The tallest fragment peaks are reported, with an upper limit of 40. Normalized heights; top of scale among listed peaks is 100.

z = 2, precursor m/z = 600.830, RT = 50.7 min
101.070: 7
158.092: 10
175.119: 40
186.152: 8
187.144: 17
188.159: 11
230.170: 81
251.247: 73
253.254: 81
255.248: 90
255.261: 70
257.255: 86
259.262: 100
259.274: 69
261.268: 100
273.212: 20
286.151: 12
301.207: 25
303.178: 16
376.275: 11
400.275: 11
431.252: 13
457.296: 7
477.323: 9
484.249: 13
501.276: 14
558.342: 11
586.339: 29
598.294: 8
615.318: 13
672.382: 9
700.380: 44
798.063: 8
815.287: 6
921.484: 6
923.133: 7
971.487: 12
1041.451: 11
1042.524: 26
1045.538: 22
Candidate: [TMT6plex]-AVGENPTQR
Match confidence: 0.99
Mods: a TMT 6/10/11-plex tag on the N-terminus
Calculated mass: 1199.6461 Da
Matched intensity: 31%
Protein match: Calmodulin (MGAL_10B073300, A0A8B6DUX9)
Protein positions: 38-46
Species: Mytilus galloprovincialis
Order not fixed by the main ion series: P6-T7
Fragment assignments: 175.119 [y1], 303.178 [y2], 501.276 [y4], 615.318 [y5], 301.207 [b1], 400.275 [b2], 457.296 [b3], 586.339 [b4], 700.380 [b5], 158.092 [y1-NH3], 286.151 [y2-NH3], 484.249 [y4-NH3], 598.294 [y5-NH3], 273.212 [a1], 558.342 [a4], 672.382 [a5], 101.070 [immonium Q], 230.170 [cleaved tag]

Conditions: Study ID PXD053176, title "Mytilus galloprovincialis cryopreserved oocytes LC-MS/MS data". Species of origin: Mytilus galloprovincialis. Recorded for this sample: material: oocytes; multiplexed conditions: seawater control, DMSO 1.5 M, ethylene glycol 1.5 M, each cryoprotectant with flash freezing or monitored slow freezing; fraction: 2. The peptides result from digestion with trypsin. MS/MS acquired on LTQ Orbitrap Elite.